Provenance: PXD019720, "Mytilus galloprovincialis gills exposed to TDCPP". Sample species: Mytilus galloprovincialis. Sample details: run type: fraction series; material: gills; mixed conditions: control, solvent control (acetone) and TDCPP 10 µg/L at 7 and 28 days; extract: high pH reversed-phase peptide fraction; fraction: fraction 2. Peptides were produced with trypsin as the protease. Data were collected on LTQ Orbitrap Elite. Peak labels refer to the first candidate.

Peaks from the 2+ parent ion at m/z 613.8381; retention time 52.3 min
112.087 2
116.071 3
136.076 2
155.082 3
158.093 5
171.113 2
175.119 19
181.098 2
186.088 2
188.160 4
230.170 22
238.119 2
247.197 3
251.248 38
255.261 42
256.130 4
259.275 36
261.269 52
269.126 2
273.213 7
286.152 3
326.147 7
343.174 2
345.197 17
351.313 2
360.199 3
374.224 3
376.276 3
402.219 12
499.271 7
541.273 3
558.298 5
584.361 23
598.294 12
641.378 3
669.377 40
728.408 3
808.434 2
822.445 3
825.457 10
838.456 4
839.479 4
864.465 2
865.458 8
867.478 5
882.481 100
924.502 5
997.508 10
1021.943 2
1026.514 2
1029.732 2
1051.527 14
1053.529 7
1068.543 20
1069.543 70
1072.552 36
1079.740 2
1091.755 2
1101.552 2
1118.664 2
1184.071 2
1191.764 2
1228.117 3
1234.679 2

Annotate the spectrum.
112.087,immonium R-NH3
158.093,y1-NH3
175.119,y1
230.170,intact tag
238.119,internal-GPT-H2O
256.130,internal-GPT
286.152,y2-NH3
343.174,y3-NH3
345.197,b1
360.199,y3
374.224,a2
402.219,b2
499.271,b3
541.273,y5-NH3
558.298,y5
598.294,y6-NH3
641.378,a5
669.377,b5
728.408,y7
808.434,y8-NH3
825.457,y8
839.479,a7
864.465,y9-H2O
865.458,y9-NH3
867.478,b7
882.481,y9
924.502,b8

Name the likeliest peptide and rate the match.
(tmt)-DGPIGPTGQR
Match confidence: almost certain, 99%
Other contenders: none

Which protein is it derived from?
Collagen, type V/XI/XXIV/XXVII, alpha (MGAL_10B040765, A0A8B6G747), residues 786 to 795.

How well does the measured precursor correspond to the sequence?
The deviation from the calculated m/z of 613.8382 is -0.1 ppm.

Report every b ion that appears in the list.
b1, b2, b3, b5, b7 and b8.